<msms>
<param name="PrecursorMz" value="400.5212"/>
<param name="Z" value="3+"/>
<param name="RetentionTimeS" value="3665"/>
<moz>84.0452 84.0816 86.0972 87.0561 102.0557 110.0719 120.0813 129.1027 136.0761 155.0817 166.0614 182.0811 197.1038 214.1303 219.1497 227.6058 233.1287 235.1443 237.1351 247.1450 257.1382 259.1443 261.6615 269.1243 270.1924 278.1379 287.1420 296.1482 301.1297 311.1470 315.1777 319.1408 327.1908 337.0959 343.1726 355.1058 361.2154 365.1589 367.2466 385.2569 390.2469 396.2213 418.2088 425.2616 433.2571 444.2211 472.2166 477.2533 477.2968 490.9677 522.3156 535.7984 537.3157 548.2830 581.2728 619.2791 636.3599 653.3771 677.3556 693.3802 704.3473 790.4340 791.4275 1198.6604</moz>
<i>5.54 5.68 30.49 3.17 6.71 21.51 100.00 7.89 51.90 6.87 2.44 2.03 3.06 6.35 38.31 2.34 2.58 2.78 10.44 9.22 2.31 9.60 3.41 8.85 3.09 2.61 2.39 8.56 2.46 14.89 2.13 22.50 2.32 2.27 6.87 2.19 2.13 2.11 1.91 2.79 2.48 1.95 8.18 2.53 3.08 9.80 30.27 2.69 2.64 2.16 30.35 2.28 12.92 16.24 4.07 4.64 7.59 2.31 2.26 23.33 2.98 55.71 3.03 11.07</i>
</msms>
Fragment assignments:
84.0452: imm(E-H2O)
102.0557: imm(E)
110.0719: imm(H)
120.0813: imm(F)
136.0761: imm(Y)
182.0811: y1
197.1038: b2-NH3
214.1303: b2
227.6058: b4-H2O++
301.1297: y2-H2O
315.1777: a3
319.1408: y2
343.1726: b3
418.2088: y3
444.2211: a4
472.2166: b4
581.2728: y4
619.2791: b5
Possible sequences:
#1 GREEFYVHY (99%)
Mods: none; Chemical formula: C56H74N14O16; Theoretical neutral mass: 1198.5407 Da; Precursor mass error: +0.9 ppm; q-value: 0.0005; Organism: Homo sapiens; Observed mass: 1198.542 Da; Residues whose order the peaks leave open: G1-R2
Looks chimeric with: RIYDIFRSK, 3+, precursor 399.90. Ions: b2 270.1924, y3 390.2469, b3 433.2571, y4 537.3157, b4 548.2830

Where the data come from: The sample originates from Homo sapiens. Experimental condition: material: ovarian tumor tissue; clinical group: high-grade serous ovarian carcinoma; extract: MHC class I immunoprecipitated peptides (W6/32). No protease was added before measurement. The mass spectrometer used for acquisition was Q Exactive HF.